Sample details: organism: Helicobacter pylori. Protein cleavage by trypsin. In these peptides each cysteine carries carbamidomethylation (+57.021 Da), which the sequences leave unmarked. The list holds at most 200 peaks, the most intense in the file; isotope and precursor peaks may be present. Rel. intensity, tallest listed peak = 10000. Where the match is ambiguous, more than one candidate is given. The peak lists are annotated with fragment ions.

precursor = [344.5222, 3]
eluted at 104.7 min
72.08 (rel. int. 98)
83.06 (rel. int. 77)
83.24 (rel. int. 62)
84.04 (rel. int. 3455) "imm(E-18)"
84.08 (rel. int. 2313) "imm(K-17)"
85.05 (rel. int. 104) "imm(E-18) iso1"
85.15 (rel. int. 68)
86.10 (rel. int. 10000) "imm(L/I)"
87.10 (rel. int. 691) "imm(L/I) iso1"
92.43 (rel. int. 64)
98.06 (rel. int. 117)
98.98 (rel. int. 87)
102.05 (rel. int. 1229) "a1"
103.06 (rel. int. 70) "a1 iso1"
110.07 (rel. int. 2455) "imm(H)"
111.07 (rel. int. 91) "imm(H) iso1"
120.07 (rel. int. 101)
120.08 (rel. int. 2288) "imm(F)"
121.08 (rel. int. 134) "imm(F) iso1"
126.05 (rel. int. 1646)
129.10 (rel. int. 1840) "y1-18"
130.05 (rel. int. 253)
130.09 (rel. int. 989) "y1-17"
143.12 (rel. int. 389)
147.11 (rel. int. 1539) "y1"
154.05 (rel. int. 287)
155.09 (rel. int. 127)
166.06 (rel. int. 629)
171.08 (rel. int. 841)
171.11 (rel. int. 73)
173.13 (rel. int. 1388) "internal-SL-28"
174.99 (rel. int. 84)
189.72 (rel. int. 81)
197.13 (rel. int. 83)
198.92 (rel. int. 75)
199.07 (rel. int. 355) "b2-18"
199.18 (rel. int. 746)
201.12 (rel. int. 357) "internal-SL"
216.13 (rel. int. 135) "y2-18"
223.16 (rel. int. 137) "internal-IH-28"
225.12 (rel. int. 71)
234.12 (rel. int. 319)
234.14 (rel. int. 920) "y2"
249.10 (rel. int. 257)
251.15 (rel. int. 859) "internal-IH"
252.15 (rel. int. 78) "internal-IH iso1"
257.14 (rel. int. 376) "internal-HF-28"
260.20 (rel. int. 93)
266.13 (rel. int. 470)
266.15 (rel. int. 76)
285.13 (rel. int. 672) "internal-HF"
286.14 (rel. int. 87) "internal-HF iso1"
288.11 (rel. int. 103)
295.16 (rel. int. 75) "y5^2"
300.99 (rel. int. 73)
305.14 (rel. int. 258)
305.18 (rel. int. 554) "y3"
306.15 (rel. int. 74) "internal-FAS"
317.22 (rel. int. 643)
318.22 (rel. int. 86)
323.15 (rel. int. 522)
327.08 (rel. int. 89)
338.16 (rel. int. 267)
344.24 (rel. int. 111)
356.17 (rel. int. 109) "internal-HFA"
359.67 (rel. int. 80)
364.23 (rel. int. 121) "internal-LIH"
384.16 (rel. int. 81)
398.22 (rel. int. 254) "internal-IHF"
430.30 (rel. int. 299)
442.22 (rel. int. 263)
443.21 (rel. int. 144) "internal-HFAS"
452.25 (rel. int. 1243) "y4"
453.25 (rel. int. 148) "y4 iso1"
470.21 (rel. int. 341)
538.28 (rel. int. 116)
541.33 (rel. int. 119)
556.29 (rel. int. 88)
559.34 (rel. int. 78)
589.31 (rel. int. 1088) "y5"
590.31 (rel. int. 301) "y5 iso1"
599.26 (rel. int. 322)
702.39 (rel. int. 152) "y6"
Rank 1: ESLIHFASK, probability 99%
Molecular formula: C47H74N12O14
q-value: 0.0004
Protein's organism: Helicobacter pylori
Measured neutral mass: 1030.545 Da
Looks chimeric with: HQGFEIGLK (3+, m/z 343.52): y2 260.20, b2 266.13, y3 317.22, b3 323.15, y4 430.30, b4 470.21, b5 599.26